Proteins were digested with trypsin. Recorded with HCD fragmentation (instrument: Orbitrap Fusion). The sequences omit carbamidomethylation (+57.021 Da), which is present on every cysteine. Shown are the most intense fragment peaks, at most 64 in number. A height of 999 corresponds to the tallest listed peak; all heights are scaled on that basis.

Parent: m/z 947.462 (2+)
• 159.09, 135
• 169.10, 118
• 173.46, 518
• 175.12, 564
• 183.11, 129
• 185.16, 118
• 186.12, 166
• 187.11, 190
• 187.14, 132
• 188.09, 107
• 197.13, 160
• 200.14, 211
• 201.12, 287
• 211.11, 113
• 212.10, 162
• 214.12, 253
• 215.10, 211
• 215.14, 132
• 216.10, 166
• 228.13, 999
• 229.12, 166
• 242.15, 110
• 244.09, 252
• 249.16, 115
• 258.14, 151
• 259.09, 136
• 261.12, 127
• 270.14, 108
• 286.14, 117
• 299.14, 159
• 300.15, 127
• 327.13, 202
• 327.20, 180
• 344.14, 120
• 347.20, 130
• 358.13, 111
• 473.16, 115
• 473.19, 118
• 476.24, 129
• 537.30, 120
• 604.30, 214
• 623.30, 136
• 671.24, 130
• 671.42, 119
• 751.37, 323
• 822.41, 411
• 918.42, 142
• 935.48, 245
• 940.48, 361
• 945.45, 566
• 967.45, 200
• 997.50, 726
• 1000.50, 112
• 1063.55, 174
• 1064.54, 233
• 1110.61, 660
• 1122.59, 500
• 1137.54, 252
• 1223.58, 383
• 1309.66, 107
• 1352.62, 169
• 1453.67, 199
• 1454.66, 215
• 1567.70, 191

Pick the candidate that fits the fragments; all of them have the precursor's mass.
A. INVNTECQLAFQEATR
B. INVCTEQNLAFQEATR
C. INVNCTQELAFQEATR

Option A. Looking at matched b and y ions, we get 14 for A, 10 for B and 12 for C.

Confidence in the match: 99%
Ion assignments: 175.12 (y1) | 200.14 (a2) | 211.11 (b2-NH3) | 228.13 (b2) | 327.20 (b3) | 347.20 (y3) | 476.24 (y4) | 604.30 (y5) | 751.37 (y6) | 822.41 (y7) | 935.48 (y8) | 1063.55 (y9) | 1223.58 (y10) | 1352.62 (y11) | 1453.67 (y12) | 1454.66 (y12+i) | 1567.70 (y13)